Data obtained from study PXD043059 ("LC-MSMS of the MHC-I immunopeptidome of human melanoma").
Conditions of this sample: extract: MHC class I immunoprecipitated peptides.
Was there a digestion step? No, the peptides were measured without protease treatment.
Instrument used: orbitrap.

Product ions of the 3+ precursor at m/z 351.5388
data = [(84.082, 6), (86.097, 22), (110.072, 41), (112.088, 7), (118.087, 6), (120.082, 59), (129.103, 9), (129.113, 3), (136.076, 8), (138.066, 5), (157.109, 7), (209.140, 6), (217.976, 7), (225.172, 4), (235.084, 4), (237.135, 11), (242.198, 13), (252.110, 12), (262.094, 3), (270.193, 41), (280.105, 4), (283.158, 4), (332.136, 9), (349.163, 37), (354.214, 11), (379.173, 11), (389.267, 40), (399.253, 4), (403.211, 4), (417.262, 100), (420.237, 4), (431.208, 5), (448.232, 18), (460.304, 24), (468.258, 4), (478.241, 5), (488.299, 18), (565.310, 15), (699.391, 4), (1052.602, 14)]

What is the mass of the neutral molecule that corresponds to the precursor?
(m/z − 1.00728) × 3 = 1051.595 Da.

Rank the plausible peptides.
RIFAPNHVV
ID confidence: 99%

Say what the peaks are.
imm. L/I 86.10, imm. H 110.07, imm. R-17 112.09, y1 118.09, imm. F 120.08, a1 129.11, int. HV-28 209.14, int. HV 237.14, a2 242.20, int. NH 252.11, b2 270.19, y5^2 283.16, int. PNH 349.16, y3 354.21, a3 389.27, b3-18 399.25, b3 417.26, int. PNHV 448.23, a4 460.30, y4 468.26, b4 488.30, y5 565.31, b6 699.39, precursor 1052.60

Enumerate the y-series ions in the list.
y1, y3, y4 and y5.